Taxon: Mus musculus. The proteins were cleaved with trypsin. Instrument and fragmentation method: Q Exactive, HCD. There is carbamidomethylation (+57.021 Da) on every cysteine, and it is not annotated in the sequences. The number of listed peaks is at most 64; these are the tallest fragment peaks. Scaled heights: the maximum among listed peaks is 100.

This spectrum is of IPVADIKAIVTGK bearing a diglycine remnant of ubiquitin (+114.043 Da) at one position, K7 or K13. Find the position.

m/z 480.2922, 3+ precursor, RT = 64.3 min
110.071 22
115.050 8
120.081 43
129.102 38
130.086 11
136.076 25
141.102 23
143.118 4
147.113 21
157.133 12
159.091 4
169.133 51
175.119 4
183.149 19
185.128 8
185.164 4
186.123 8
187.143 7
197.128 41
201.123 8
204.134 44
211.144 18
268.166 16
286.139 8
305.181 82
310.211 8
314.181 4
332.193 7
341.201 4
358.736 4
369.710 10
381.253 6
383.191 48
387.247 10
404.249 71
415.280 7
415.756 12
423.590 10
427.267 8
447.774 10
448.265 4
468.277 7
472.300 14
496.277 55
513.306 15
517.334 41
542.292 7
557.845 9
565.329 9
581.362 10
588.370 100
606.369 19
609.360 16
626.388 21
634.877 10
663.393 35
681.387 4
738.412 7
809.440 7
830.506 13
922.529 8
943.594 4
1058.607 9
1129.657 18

The modification sits at K7, so the peptide is IPVADIK[GG]AIVTGK. Localization to K7 is in line with y3 at 305.181, y4 at 404.249 and y6 at 588.370; localization to K13 is not.

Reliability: almost certain, 99%
Matched peaks: 147.113 y1 | 204.134 y2 | 305.181 y3 | 404.249 y4 | 517.334 y5 | 588.370 y6 | 830.506 y7 | 415.756 y7++ | 943.594 y8 | 472.300 y8++ | 1058.607 y9 | 1129.657 y10 | 565.329 y10++ | 663.393 y12++ | 211.144 b2 | 310.211 b3 | 381.253 b4 | 496.277 b5 | 609.360 b6 | 922.529 b8 | 129.102 y1-H2O | 130.086 y1-NH3 | 186.123 y2-H2O | 183.149 a2 | 468.277 a5 | 581.362 a6 | 157.133 int AI-CO | 169.133 int PV-CO | 185.128 int AI | 197.128 int PV | 201.123 int VT | 268.166 int PVA | 286.139 int VAD | 314.181 int K[GG]A | 383.191 int PVAD | 427.267 int IK[GG]A | 542.292 int ADIK[GG] | 738.412 int PVADIK[GG]